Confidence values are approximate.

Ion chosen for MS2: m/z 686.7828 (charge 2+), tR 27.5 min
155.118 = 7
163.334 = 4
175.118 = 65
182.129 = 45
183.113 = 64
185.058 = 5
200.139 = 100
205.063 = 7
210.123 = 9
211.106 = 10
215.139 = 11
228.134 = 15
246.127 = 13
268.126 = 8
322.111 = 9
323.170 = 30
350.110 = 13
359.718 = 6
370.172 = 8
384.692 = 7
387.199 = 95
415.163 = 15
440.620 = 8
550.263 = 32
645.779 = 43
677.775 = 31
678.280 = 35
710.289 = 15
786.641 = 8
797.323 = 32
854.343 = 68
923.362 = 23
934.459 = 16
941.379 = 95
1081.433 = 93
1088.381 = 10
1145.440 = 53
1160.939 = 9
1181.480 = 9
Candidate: QVGM[+15.9949]SGSC[+57.0215]YPDR
Estimated probability: 99%
PTMs: oxidation on M4 and carbamidomethylation on C8; Formula: C54H85N17O21S2; Theoretical neutral mass: 1371.5547 Da; Intensity explained: 72%; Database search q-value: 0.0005; Precursor neutral mass: 1371.551 Da; Order not shown by the fragments: Q1-V2, G3-M4, P10-D11
Peak identities: y1 +R at 175.118, y3 +PD at 387.199, y4 +Y at 550.263, y5 +C[+57.0215] at 710.289, y6 +S at 797.323, y7 +G at 854.343, y8 +S at 941.379, y10 +GM[+15.9949] at 1145.440, b2 +QV at 228.134, y3-NH3 at 370.172, y8-H2O at 923.362, y10-CH4SO at 1081.433, b2-H2O at 210.123, b2-NH3 at 211.106, b3-NH3 at 268.126, b4-NH3 at 415.163, a2 at 200.139, precursor-H2O 2+ at 677.775, GM[+15.9949] internal at 205.063, precursor-H2O 2+ 13C at 678.280

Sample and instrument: Digestion was done with trypsin. These are HCD spectra acquired on Q Exactive.